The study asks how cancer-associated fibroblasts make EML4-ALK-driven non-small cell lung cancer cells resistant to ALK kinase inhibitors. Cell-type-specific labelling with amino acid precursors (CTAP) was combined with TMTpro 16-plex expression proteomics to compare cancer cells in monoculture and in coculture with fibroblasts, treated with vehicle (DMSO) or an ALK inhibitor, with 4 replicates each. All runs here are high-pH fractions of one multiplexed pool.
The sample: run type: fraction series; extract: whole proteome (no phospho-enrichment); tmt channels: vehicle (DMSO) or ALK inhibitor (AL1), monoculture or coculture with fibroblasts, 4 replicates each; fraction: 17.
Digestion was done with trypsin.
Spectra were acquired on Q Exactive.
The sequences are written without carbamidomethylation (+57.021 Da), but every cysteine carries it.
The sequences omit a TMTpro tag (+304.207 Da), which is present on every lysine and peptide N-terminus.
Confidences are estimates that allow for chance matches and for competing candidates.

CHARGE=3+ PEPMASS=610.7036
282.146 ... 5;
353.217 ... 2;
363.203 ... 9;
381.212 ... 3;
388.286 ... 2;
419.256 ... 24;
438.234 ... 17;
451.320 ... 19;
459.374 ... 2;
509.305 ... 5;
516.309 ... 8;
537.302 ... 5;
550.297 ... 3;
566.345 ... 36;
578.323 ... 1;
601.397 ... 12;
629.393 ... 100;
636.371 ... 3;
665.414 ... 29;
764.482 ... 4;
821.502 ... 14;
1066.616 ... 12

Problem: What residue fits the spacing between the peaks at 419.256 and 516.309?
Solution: They sit 97.053 apart, and that matches proline (P) (residue mass 97.053).

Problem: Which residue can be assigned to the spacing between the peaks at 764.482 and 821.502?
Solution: Observed 57.020, residue mass 57.021, matched to glycine (G).

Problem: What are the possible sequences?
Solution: NPLPPSVGVVDK
Probability: 99%

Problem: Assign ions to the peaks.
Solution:
- 451.320: y1
- 566.345: y2
- 665.414: y3
- 764.482: y4
- 821.502: y5
- 419.256: b1
- 516.309: b2
- 629.393: b3
- 1066.616: b8
- 601.397: a3
- 282.146: int. PPS
- 381.212: int. PPSV
- 438.234: int. PPSVG
- 537.302: int. PPSVGV

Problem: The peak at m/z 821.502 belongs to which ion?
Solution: m/z 821.502 is assigned as y5, that is, the last 5 residues (GVVDK), charge 1+.